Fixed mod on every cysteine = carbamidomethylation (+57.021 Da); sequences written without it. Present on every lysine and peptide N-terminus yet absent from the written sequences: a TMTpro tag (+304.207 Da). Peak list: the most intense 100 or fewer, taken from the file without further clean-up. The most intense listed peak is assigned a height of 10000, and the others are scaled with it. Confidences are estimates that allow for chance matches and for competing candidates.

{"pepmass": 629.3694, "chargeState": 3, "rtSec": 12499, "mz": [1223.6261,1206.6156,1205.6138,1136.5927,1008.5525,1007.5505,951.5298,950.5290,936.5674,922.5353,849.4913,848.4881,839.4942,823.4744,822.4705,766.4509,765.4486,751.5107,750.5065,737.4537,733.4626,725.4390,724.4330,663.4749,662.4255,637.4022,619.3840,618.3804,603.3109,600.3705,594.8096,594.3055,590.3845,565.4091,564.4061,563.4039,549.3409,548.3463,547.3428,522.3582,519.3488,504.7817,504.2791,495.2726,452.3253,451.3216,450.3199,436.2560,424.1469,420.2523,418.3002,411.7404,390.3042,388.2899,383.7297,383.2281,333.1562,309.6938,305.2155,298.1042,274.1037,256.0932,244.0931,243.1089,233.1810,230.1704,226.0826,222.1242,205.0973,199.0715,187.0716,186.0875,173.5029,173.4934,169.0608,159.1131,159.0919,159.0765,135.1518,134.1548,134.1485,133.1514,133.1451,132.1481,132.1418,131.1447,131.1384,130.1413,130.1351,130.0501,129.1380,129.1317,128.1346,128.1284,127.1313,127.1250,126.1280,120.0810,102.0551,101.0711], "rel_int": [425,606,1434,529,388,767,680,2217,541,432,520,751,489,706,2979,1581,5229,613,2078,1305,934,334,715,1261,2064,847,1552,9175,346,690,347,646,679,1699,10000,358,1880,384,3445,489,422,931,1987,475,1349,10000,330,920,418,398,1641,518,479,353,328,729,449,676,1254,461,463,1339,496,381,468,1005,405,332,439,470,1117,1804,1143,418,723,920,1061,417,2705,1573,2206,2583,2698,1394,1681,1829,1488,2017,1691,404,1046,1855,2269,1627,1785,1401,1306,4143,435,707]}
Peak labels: 451.3216 -> y1 +K, 564.4061 -> y2 +L, 663.4749 -> y3 +V, 750.5065 -> y4 +S, 936.5674 -> y6 +GE, 418.3002 -> b1 +L, 547.3428 -> b2 +E, 618.3804 -> b3 +A, 765.4486 -> b4 +F, 822.4705 -> b5 +G, 950.5290 -> b6 +Q, 1007.5505 -> b7 +G, 1136.5927 -> b8 +E, 1223.6261 -> b9 +S, 600.3705 -> b3-H2O, 1205.6138 -> b9-H2O, 390.3042 -> a1, 519.3488 -> a2, 590.3845 -> a3, 737.4537 -> a4, 922.5353 -> a6, 159.0765 -> GE-CO internal, 169.0608 -> GE-H2O internal, 186.0875 -> GQ internal, 187.0716 -> GE internal, 205.0973 -> FG internal, 243.1089 -> GQG internal, 256.0932 -> GES-H2O internal, 274.1037 -> GES internal, 333.1562 -> FGQ internal, 101.0711 -> imm(Q), 102.0551 -> imm(E), 120.0810 -> imm(F), 305.2155 -> intact tag, 126.1280 -> reporter, 127.1250 -> reporter, 127.1313 -> reporter, 128.1284 -> reporter, 128.1346 -> reporter, 129.1317 -> reporter, 129.1380 -> reporter, 130.1351 -> reporter, 130.1413 -> reporter, 131.1384 -> reporter, 131.1447 -> reporter, 132.1418 -> reporter, 132.1481 -> reporter, 133.1451 -> reporter, 133.1514 -> reporter, 134.1485 -> reporter, 134.1548 -> reporter, 135.1518 -> reporter, 452.3253 -> y1 isotope, 548.3463 -> b2 isotope, 565.4091 -> y2 isotope, 619.3840 -> b3 isotope, 751.5107 -> y4 isotope, 766.4509 -> b4 isotope, 823.4744 -> b5 isotope, 951.5298 -> b6 isotope, 1008.5525 -> b7 isotope, 1206.6156 -> b9-H2O isotope
Best match: LEAFGQGESVLK
Reliability: secure
Next best: none in contention
Monoisotopic mass: 1885.0806 Da
Share of listed intensity explained: 81%
Bonds covered: 11 of 11
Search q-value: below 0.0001
Protein match: Protein misato homolog 1 (Msto1, Q2YDW2)
Residues: 178-189
Protein's organism: Mus musculus
Precursor neutral mass: 1885.086 Da

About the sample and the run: Sample from Mus musculus. Peptides were produced with trypsin as the protease. Fragmentation was carried out by HCD, with Orbitrap Fusion as the instrument.